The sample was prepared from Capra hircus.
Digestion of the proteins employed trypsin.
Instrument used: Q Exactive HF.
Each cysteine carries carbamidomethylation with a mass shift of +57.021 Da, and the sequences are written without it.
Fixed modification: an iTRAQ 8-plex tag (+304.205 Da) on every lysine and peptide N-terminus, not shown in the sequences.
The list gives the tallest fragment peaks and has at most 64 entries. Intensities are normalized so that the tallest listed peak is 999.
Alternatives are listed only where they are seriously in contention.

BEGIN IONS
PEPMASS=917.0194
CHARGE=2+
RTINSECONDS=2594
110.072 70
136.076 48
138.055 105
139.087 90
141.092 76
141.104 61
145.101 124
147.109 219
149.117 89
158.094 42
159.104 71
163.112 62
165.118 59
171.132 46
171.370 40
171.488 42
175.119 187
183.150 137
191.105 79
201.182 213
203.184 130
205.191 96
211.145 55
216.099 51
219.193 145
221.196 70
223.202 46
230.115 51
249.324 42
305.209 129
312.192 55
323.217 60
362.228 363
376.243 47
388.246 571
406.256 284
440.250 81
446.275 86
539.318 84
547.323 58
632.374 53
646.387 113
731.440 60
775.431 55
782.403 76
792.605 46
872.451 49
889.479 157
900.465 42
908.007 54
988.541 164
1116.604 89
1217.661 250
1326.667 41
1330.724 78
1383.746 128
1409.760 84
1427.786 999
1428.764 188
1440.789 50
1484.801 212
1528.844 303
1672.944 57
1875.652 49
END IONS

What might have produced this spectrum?
1) TPITQVNEVTGTLR, probability 0.99

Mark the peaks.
{"y13": 1427.786, "b12-NH3": 1528.844, "b1": 406.256, "y11": 1217.661, "y1": 175.119, "y9": 988.541, "y8": 889.479, "y6": 646.387, "y10": 1116.604, "y4": 446.275, "y13-H2O": 1409.760, "internal PITQV": 539.318, "internal PITQ": 440.250, "y12": 1330.724, "y5": 547.323, "y7": 775.431, "internal PIT": 312.192, "parent-H2O++": 908.007, "y8-NH3": 872.451, "y1-NH3": 158.094}

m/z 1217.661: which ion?
That peak, m/z 1217.661, is y11: the last 11 residues (TQVNEVTGTLR), charge 1+.

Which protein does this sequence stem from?
Large ribosomal subunit protein mL49 (A0A8C2XXU3), residues 167 to 180; the same sequence is also encoded elsewhere (other genes: 2).

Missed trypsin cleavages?
Zero.

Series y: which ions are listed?
y1, y4, y5, y6, y7, y8, y9, y10, y11, y12 and y13.